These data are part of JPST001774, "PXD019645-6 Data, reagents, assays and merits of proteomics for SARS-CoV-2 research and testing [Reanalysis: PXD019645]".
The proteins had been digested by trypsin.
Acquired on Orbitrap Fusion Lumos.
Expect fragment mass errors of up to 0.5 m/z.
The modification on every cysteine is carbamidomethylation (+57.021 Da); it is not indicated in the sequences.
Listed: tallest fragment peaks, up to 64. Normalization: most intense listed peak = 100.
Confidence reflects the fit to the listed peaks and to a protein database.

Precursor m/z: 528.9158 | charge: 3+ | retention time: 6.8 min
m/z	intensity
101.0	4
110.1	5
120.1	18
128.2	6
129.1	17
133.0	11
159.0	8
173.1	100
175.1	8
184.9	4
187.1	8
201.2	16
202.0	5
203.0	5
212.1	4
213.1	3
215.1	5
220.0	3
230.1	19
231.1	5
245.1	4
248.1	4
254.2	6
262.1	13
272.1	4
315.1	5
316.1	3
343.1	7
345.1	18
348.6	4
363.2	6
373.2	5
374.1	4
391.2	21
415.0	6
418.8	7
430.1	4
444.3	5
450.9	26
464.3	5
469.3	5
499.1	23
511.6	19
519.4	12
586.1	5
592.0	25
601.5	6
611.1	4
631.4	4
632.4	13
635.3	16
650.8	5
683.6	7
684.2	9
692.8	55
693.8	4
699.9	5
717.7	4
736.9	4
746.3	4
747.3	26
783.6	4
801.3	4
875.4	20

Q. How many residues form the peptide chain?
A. A total of 13 residues.

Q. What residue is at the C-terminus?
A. Arginine (R).

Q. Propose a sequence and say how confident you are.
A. TVDSCFQDLKESR, near certain, 99%

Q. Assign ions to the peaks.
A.
- 120.1: immonium F
- 173.1: a2
- 175.1: y1
- 201.2: b2
- 245.1: y2-NH3
- 262.1: y2
- 373.2: y3-H2O
- 391.2: y3
- 511.6: y8²⁺
- 519.4: y4
- 592.0: y9²⁺
- 632.4: y5
- 635.3: y10²⁺
- 692.8: y11²⁺
- 747.3: y6
- 875.4: y7

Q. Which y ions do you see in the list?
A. y1, y2, y3, y4, y5, y6, y7, y8, y9, y10 and y11.

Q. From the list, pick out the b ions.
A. b2.